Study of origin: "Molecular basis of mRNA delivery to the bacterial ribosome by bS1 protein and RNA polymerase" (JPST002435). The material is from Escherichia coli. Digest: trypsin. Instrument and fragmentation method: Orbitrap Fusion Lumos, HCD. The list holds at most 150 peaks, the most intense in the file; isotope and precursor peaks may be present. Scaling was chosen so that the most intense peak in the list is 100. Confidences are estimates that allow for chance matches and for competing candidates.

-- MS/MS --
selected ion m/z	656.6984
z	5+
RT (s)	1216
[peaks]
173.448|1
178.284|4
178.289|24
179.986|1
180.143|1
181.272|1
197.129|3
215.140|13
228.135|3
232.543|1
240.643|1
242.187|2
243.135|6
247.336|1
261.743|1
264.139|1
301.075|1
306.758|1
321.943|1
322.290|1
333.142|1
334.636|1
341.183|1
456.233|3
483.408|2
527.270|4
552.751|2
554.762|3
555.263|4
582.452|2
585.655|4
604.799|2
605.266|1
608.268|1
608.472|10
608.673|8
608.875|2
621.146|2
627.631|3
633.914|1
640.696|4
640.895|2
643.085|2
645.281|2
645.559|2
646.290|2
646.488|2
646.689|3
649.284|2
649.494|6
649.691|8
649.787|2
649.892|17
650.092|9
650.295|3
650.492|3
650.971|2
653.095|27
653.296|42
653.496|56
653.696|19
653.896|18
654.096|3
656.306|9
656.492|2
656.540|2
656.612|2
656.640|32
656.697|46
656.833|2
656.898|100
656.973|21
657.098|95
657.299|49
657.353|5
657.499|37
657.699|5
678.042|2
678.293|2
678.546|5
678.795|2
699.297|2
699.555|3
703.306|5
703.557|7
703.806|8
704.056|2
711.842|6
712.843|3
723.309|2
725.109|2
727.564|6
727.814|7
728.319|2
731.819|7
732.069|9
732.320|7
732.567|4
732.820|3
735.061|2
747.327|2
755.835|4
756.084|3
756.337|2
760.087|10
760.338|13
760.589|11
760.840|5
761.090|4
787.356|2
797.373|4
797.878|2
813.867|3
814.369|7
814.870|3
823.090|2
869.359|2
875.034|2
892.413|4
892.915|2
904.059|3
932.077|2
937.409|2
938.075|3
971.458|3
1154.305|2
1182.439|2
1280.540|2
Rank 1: EILNTDSM(+15.99)HYHGSNAGNGGTVHSDEIASHGR - very likely
Intensity explained: 52%; Bond coverage: 10 of 30; Source protein: 1,4-alpha-glucan branching enzyme GlgB (glgB, Q8X6X6)
Fragment ions:
  215.140 a2
  243.135 b2
  264.139 y5^2
  456.233 y4
  527.270 y5
  554.762 y10^2
  555.263 y10^2 13C
  585.655 y28^5
  608.268 y29^5
  653.095 precursor-H2O^5
  653.296 precursor-NH3^5
  653.496 precursor-NH3^5 13C
  653.696 precursor-NH3^5 13C2
  653.896 precursor-NH3^5 13C3
  656.697 precursor^5
  656.898 precursor^5 13C
  657.098 precursor^5 13C2
  657.299 precursor^5 13C3
  699.297 b12-NH3^2
  711.842 y14^2
  787.356 y23^3
  797.373 y16^2
  797.878 y16^2 13C
  937.409 y27^3
  971.458 y9